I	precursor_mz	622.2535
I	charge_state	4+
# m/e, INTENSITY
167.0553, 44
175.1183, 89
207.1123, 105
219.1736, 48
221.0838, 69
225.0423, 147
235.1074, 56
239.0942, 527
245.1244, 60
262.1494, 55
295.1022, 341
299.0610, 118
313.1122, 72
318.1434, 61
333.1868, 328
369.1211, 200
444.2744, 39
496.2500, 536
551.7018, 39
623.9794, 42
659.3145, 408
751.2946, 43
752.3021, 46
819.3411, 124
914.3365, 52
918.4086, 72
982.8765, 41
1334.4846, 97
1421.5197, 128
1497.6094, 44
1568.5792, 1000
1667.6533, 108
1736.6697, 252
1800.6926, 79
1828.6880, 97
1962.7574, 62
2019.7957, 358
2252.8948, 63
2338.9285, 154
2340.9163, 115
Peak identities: y1 (175.1183), y2 (262.1494), y3 (333.1868), y4 (496.2500), y5 (659.3145), y6 (819.3411), y7 (918.4086), y16 (2019.7957), y19 (2338.9285), b2 (235.1074), b13 (1568.5792), b14 (1667.6533), y2-NH3 (245.1244), b3-H2O (318.1434), a2 (207.1123)
Likeliest peptide: FSTMPFLYC[+57.0215]NPGDVC[+57.0215]YYASR + a calcium ion in place of two protons (+37.947 Da) (site open) - high, 90%
Protein's organism: Homo sapiens
Measured neutral mass: 2484.985 Da

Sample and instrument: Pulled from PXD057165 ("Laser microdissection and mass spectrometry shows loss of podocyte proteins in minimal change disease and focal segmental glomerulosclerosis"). The material is from Homo sapiens. Digestion protease: trypsin. MS used: Q Exactive.